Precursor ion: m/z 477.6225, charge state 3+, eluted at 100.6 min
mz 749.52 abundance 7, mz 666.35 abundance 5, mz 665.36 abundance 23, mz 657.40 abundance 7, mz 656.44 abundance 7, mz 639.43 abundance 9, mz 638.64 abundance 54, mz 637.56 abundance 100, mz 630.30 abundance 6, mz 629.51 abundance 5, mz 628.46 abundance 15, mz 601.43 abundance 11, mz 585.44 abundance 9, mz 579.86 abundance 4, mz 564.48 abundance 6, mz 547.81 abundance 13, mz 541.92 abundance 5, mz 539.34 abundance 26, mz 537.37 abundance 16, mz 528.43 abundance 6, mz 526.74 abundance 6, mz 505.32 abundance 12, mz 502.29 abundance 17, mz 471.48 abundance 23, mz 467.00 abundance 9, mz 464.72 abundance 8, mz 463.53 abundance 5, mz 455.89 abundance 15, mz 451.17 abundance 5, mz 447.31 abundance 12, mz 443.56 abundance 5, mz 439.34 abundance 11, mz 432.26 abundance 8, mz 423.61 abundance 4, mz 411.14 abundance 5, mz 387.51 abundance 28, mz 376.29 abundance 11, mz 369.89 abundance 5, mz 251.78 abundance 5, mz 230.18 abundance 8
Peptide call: [TMT6plex]-GRLPIC[Carbamidomethyl]EK[TMT6plex] [0.98]
Chemical formula: C57[13C]8H113N15[15N]2O16S | Theoretical neutral mass: 1429.8481 Da | Mass error: -1.7 ppm | Matched intensity: 16% | Cleavages seen: 3 of 7 | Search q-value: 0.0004 | Taxon: Rattus norvegicus | Neutral mass: 1429.846 Da | Residues the ladder does not order: G1-I5
Peak labels: y1 (376.29), y2 (505.32), b3-NH3 (539.34), y3 (665.36), y3 13C (666.35), b5-NH3 (749.52)

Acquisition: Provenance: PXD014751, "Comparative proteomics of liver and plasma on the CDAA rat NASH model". The specimen is from Rattus norvegicus. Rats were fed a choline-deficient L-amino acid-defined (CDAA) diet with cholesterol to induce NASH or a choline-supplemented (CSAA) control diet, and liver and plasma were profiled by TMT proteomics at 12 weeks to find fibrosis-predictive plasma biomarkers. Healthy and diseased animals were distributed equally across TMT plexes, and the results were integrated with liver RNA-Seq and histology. The sample: strain: Han Wistar (RjHan:WI); time: 12 weeks on diet; diet: CDAA and CSAA animals mixed in one TMT plex. Cleaved with trypsin. The peptide ions were fragmented by CID; the mass spectrometer was Orbitrap Fusion Lumos. The fragment scans are low resolution (about ±0.5 m/z).